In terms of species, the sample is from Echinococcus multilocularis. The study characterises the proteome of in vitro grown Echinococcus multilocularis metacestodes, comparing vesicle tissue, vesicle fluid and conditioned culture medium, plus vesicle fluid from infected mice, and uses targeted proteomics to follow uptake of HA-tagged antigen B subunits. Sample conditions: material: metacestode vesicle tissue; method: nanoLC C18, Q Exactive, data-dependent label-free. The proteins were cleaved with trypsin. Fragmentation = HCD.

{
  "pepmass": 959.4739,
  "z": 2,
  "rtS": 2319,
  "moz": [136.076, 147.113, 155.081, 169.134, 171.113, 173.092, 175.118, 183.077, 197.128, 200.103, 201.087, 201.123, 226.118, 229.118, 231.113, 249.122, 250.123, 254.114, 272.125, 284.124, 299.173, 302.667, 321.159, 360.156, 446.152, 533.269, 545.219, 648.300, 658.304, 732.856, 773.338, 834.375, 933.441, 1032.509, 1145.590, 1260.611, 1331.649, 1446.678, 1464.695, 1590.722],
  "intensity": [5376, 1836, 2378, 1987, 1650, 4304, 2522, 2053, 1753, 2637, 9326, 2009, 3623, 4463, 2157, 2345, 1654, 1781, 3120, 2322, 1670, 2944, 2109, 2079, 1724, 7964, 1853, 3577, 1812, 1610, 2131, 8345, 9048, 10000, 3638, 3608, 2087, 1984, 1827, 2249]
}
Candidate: IDVGSDADIVVWDGEATR (90%)
Formula: C82H128N22O31; Mass error: +11.3 ppm; Share of listed intensity explained: 66%; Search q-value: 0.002; Protein's organism: Echinococcus multilocularis; Observed mass: 1916.933 Da
Peak annotations: 155.081 = internal AT-H2O; 173.092 = internal AT; 175.118 = y1; 183.077 = internal EA-H2O; 201.087 = internal EA; 201.123 = a2; 229.118 = b2; 272.125 = internal DVG; 533.269 = y5; 648.300 = y6; 658.304 = b7; 773.338 = b8; 834.375 = y7; 933.441 = y8; 1032.509 = y9; 1145.590 = y10; 1260.611 = y11; 1331.649 = y12; 1446.678 = y13; 1590.722 = y15